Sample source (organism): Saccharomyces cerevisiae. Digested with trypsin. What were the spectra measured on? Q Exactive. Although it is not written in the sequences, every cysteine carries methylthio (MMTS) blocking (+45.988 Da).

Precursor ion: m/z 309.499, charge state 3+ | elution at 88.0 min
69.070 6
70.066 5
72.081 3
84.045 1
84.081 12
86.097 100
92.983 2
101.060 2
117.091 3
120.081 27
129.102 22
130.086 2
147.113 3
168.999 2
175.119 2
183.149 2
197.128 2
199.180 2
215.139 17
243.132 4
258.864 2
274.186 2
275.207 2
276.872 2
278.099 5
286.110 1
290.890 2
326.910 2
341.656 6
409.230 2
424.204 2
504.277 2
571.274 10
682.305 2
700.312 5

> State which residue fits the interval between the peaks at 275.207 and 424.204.
The gap amounts to 148.997; the matching residue is cysteine (C) with methylthio (MMTS) blocking at residue mass 148.997.

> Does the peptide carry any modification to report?
No reportable modification.

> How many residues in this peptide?
Its length is 7 residues.

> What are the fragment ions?
84.045 = immonium E-18; 84.081 = immonium K-17; 86.097 = immonium L/I; 120.081 = immonium F; 129.102 = y1-18; 130.086 = y1-17; 147.113 = y1; 199.180 = a2; 215.139 = LE-28 internal; 243.132 = LE internal; 275.207 = y2; 278.099 = CK internal; 341.656 = y5-18(2+); 424.204 = y3; 571.274 = y4; 682.305 = y5-18; 700.312 = y5

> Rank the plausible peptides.
ILEFCKK
Est. probability: 99%

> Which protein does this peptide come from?
Replication factor A protein 2 (RFA2, P26754), residues 214 to 220.

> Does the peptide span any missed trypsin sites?
After K6; 1 in total.

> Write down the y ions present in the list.
y1, y2, y3, y4 and y5.